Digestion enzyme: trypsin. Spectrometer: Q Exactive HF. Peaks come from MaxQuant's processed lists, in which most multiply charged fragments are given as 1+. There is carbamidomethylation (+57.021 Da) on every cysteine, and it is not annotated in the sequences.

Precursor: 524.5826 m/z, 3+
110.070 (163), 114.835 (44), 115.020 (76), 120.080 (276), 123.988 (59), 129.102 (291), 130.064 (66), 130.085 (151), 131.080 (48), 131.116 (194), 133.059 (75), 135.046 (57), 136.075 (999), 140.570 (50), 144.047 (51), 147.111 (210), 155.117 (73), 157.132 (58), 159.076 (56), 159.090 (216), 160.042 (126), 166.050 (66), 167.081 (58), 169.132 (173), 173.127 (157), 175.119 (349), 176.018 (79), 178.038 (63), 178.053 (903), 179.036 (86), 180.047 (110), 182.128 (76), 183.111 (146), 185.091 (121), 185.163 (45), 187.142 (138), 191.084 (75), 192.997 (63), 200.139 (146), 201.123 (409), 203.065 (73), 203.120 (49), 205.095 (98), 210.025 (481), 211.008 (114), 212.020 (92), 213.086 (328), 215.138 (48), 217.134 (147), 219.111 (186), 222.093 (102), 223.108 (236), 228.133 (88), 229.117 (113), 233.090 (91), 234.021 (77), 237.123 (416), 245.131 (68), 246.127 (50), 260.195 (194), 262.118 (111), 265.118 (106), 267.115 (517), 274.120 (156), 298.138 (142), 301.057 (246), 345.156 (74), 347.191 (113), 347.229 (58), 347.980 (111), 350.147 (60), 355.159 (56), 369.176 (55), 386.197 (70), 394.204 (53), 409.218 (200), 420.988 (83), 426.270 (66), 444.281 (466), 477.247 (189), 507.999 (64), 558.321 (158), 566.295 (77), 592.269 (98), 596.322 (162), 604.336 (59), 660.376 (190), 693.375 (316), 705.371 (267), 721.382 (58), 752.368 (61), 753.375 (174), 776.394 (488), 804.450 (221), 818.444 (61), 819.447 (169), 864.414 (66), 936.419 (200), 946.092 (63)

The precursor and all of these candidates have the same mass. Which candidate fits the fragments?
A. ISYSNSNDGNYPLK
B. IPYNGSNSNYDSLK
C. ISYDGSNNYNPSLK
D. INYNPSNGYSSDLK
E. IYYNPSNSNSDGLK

Best fit: C
Ion matches (b and y): 3 for A, 3 for B, 7 for C, 3 for D and 2 for E.

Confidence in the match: confident
Interpreted peaks:
* 129.102 = y1-H2O+
* 130.085 = y1-NH3+
* 136.075 = imm Y
* 147.111 = y1+
* 173.127 = a2+
* 183.111 = b2-H2O+
* 201.123 = b2+
* 260.195 = y2+
* 347.229 = y3+
* 409.218 = y7-H2O++
* 426.270 = y4-H2O+
* 444.281 = y4+
* 558.321 = y5+
* 721.382 = y6+